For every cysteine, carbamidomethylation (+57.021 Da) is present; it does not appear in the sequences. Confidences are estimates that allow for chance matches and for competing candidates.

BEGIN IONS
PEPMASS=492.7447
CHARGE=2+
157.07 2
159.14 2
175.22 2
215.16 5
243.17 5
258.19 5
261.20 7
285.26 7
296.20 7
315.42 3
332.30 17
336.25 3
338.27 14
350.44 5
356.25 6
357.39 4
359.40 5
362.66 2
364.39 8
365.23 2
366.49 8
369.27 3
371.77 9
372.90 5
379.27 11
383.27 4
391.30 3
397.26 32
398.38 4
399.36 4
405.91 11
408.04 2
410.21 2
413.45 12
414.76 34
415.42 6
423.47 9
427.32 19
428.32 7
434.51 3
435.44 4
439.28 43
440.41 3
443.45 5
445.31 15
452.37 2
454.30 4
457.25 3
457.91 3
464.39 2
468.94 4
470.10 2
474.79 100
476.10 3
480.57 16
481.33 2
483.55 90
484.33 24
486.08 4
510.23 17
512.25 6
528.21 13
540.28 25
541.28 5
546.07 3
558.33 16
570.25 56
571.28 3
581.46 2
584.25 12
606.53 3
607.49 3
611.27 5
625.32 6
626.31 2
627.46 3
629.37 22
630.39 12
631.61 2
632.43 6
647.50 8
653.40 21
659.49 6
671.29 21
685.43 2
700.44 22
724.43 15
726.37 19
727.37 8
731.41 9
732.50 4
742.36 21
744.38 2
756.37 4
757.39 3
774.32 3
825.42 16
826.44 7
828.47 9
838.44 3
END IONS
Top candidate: EIATMTYR
Estimated probability: 0.99
Formula: C42H69N11O14S | Theoretical neutral mass: 983.4746 Da | Share of listed intensity explained: 33%
Labelled peaks: prec-H2O++ = 483.55; y4 = 570.25; y3 = 439.28; b4-H2O = 397.26; b6-H2O = 629.37; y5 = 671.29; y6 = 742.36; y2 = 338.27; b5-H2O = 528.21; y6++ = 371.77; b3-H2O = 296.20; a2 = 215.16; b2 = 243.17; b4-H2O 13C = 398.38; y3 13C = 440.41; y7-NH3 = 838.44; y4 13C = 571.28; y1-H2O = 157.07

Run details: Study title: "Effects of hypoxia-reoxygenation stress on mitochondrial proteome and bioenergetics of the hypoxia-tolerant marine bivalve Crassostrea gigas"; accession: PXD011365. Derived from Magallana gigas. Experimental condition: material: gill mitochondria; extract: phosphoprotein-enriched mitochondrial proteins. Digestion enzyme: trypsin. MS2 resolution: low (0.5 m/z tolerance).